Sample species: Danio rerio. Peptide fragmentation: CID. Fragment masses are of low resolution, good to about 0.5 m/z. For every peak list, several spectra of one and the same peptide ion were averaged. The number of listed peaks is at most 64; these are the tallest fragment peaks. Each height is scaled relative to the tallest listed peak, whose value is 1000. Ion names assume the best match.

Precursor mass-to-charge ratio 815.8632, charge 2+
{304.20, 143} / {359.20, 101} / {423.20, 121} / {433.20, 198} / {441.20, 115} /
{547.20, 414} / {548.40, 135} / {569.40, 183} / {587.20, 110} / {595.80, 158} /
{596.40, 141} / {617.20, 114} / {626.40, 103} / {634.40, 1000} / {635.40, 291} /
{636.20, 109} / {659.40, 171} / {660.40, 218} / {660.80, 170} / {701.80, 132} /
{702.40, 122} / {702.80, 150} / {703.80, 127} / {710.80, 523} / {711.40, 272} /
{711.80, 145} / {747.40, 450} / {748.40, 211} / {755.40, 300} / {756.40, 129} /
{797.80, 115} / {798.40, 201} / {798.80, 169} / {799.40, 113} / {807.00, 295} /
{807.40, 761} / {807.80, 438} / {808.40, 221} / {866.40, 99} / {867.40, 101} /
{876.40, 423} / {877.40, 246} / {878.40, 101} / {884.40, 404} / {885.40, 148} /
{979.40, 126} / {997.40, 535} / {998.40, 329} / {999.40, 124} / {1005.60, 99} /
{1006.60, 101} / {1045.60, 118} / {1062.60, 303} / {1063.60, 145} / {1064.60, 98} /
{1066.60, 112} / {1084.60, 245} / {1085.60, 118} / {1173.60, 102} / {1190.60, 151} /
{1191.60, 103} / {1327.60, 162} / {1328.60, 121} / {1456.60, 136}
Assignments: 304.20 [y2 +ER], 433.20 [y3 +E], 547.20 [y4 +N], 634.40 [y5 +S], 747.40 [y6 +L], 876.40 [y7 +E], 1005.60 [y8 +E], 1062.60 [y9 +G], 1190.60 [y10 +Q], 595.80 [y10++], 660.40 [y11++ +E], 710.80 [y12++ +T], 441.20 [b4], 569.40 [b5 +Q], 626.40 [b6 +G], 755.40 [b7 +E], 884.40 [b8 +E], 997.40 [b9 +L], 1084.60 [b10 +S], 1327.60 [b12 +NE], 1456.60 [b13 +E], 617.20 [y5-NH3], 1173.60 [y10-NH3], 423.20 [b4-H2O], 866.40 [b8-H2O], 867.40 [b8-NH3], 979.40 [b9-H2O], 1066.60 [b10-H2O], 807.00 [precursor-H2O++], 807.80 [precursor-NH3++], 635.40 [y5 isotope], 748.40 [y6 isotope], 756.40 [b7 isotope], 877.40 [y7 isotope], 885.40 [b8 isotope], 998.40 [b9 isotope], 1063.60 [y9 isotope], 1085.60 [b10 isotope], 1191.60 [y10 isotope], 1328.60 [b12 isotope]
Candidates:
- Q(-17.03)VTEQGEELSNEER [confident, 99%]
Intensity explained: 71%
Cleavages seen: 12 of 13